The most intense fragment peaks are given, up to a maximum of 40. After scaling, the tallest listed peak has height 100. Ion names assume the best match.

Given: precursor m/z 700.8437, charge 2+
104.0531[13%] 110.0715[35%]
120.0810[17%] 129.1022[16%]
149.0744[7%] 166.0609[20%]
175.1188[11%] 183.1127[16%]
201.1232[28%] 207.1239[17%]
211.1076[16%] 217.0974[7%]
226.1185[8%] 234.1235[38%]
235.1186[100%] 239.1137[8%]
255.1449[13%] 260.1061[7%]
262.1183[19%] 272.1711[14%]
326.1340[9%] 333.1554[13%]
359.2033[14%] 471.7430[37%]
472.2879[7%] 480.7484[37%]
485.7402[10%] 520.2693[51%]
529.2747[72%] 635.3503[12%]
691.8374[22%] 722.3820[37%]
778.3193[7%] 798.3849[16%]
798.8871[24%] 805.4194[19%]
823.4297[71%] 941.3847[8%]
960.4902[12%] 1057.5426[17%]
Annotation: [(235.1186, "int(PH)"), (529.2747, "y9++"), (823.4297, "y7"), (520.2693, "y9-H2O++"), (471.7430, "y8-H2O++"), (480.7484, "y8++"), (722.3820, "y6"), (110.0715, "imm H"), (201.1232, "a2"), (691.8374, "prec-H2O++"), (805.4194, "y7-H2O"), (207.1239, "int(PH-CO)"), (1057.5426, "y9"), (211.1076, "b2-H2O"), (359.2033, "y3"), (272.1711, "y2"), (255.1449, "y2-NH3"), (960.4902, "y8"), (635.3503, "y5"), (175.1188, "y1"), (326.1340, "b3-H2O"), (239.1137, "int(HT)"), (472.2879, "y4")]
Putative peptide: EVDPHTSYLSPR
Probability correct: 0.99
Elemental formula: C61H93N17O21
Monoisotopic mass: 1399.6732 Da
Explained intensity: 73%
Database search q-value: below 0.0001
Source protein: Tail-specific protease (prc, B6ELC6)
Species: Aliivibrio salmonicida

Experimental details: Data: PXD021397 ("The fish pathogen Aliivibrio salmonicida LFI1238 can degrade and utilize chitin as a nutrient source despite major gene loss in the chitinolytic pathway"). Sample species: Aliivibrio salmonicida LFI1238. Proteolytic enzyme: trypsin. MS/MS on Q Exactive, fragmentation by HCD.